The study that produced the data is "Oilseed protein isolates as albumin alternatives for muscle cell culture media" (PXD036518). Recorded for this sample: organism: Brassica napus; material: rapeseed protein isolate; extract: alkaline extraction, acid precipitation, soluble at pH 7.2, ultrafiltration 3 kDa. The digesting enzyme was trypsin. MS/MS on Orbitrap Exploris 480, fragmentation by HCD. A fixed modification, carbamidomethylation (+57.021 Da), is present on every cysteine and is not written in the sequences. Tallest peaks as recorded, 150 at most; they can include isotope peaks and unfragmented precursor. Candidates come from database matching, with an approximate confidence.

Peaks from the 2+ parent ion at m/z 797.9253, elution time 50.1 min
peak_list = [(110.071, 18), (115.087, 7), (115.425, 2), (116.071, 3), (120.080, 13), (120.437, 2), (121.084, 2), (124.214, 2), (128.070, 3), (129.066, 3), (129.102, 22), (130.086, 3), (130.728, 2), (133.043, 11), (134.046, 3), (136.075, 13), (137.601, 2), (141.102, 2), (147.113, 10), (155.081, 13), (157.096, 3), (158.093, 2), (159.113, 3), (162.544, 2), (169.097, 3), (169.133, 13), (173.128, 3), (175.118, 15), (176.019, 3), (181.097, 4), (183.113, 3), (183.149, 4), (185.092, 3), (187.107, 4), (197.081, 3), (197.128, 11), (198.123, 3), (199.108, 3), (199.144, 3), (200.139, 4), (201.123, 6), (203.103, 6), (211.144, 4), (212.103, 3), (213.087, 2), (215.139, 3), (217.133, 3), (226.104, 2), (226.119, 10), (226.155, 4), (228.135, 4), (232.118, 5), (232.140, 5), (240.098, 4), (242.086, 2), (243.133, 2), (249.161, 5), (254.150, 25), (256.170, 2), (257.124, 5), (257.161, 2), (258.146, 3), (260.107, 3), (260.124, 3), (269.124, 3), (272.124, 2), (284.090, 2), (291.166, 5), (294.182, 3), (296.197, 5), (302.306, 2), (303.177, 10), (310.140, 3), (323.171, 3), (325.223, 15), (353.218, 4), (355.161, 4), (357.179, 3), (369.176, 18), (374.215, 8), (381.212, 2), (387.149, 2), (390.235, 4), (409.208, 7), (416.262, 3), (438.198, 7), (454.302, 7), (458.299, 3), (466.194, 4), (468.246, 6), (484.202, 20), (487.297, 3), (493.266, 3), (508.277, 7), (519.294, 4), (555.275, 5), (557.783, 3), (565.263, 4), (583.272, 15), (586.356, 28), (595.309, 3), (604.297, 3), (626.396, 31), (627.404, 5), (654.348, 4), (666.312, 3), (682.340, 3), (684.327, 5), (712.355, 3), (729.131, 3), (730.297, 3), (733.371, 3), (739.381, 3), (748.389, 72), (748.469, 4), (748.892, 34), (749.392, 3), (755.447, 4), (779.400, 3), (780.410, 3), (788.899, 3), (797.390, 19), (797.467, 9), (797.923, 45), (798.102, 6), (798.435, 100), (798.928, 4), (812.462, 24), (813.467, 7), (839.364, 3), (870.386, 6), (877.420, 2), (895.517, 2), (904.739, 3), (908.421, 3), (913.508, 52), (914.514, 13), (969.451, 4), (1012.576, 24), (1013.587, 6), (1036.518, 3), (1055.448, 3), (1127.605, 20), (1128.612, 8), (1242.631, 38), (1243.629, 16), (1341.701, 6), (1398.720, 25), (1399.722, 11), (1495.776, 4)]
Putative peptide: VPGVDDVTGEPLIQR [99%]
Modified residues: none; Precursor error: -0.1 ppm; Explained intensity: 57%; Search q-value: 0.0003
Peak annotations:
- int GV-CO, 129.102
- int PG, 155.081
- int GV, 157.096
- y1-NH3, 158.093
- a2, 169.133
- int VT-CO, 173.128
- y1, 175.118
- int VT-H2O, 183.113
- int PL-CO, 183.149
- b2, 197.128
- int VT, 201.123
- int PL, 211.144
- a3, 226.155
- b3, 254.150
- int VTG, 258.146
- int GVD, 272.124
- y2, 303.177
- a4, 325.223
- b4, 353.218
- int PGVD, 369.176
- int GVDD, 387.149
- y3, 416.262
- b5, 468.246
- int PGVDD, 484.202
- a6, 555.275
- b6-H2O, 565.263
- b6, 583.272
- y5, 626.396
- y5 iso1, 627.404
- a7, 654.348
- b7, 682.340
- y14-H2O^2, 739.381
- y14^2, 748.389
- y14^2 iso1, 748.892
- y14^2 iso2, 749.392
- y6, 755.447
- p^2, 797.923
- y7, 812.462
- y7 iso1, 813.467
- y8, 913.508
- y8 iso1, 914.514
- b10, 969.451
- y9, 1012.576
- y9 iso1, 1013.587
- y10, 1127.605
- y10 iso1, 1128.612
- y11, 1242.631
- y11 iso1, 1243.629
- y12, 1341.701
- y13, 1398.720
- y13 iso1, 1399.722
- y14, 1495.776